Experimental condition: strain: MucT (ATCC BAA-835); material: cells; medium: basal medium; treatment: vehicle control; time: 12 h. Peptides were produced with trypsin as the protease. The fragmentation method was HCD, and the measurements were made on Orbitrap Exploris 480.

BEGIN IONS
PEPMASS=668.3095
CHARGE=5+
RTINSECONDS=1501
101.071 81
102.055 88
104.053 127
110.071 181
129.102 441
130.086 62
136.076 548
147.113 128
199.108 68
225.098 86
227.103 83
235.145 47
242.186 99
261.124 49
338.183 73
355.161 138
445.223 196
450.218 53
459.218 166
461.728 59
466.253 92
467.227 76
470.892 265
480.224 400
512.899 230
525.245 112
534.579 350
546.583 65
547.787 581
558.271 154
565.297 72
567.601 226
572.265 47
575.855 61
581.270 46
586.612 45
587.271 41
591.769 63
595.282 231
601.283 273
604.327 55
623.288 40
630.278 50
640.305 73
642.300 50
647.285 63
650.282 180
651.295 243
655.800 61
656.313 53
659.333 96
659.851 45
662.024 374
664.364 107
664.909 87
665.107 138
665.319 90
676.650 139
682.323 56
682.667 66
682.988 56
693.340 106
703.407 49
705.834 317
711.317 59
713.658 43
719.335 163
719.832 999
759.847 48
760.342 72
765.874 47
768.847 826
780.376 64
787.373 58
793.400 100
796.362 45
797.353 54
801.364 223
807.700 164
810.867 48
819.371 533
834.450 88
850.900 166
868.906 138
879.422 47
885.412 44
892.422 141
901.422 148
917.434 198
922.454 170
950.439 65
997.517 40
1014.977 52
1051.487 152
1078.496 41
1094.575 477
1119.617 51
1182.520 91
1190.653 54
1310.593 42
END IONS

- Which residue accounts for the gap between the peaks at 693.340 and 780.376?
  The gap comes to 87.036. The residue that fits is serine (S), residue mass 87.032.

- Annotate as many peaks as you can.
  {"y1 +K": 147.11, "y4 +RMM": 565.30, "y5 +V": 664.36, "y6 +E": 793.40, "y7 +E": 922.45, "y7²⁺": 461.73, "y8 +E": 1051.49, "y9²⁺ +M": 591.77, "y10 +Q": 1310.59, "y10²⁺": 655.80, "y12²⁺ +PE": 768.85, "y12³⁺": 512.90, "y13²⁺ +T": 819.37, "y13³⁺": 546.58, "y14²⁺ +V": 868.91, "y15²⁺ +Y": 950.44, "y20³⁺": 807.70, "b6": 693.34, "b7 +S": 780.38, "b8 +H": 917.43, "b8²⁺": 459.22, "b10²⁺ +PE": 572.27, "b13²⁺ +TGH": 719.83, "b13³⁺": 480.22, "b14²⁺ +Y": 801.36, "b14³⁺": 534.58, "b15²⁺ +V": 850.90, "b15³⁺": 567.60, "b16²⁺ +T": 901.42, "b16³⁺": 601.28, "b18³⁺ +PE": 676.65, "b19²⁺ +Q": 1078.50, "b19³⁺": 719.34, "y1-NH3": 130.09, "y2-NH3": 261.12, "y10-NH3²⁺": 647.29, "y12-H2O²⁺": 759.85, "b8-H2O²⁺": 450.22, "b12-H2O²⁺": 642.30, "b13-NH3²⁺": 711.32, "b16-H2O²⁺": 892.42, "a2": 129.10, "parent-NH3⁵⁺": 664.91, "internal TP": 199.11, "internal SH": 225.10, "internal PE": 227.10, "internal PEQ": 355.16, "immonium Q": 101.07, "immonium E": 102.06, "immonium M": 104.05, "immonium H": 110.07, "immonium Y": 136.08, "parent-NH3⁵⁺+i": 665.11, "y12-H2O²⁺+i": 760.34}

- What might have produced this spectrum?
  GVNRHESHPETGHYVTPEQMEEEVRMMK
Reliability: almost certain, 99%

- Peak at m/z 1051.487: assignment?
  What appears at m/z 1051.487 is y8, namely the last 8 residues (EEEVRMMK), charge 1+.

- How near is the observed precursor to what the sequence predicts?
  theoretical_mz=668.3088; error=+1.1 ppm.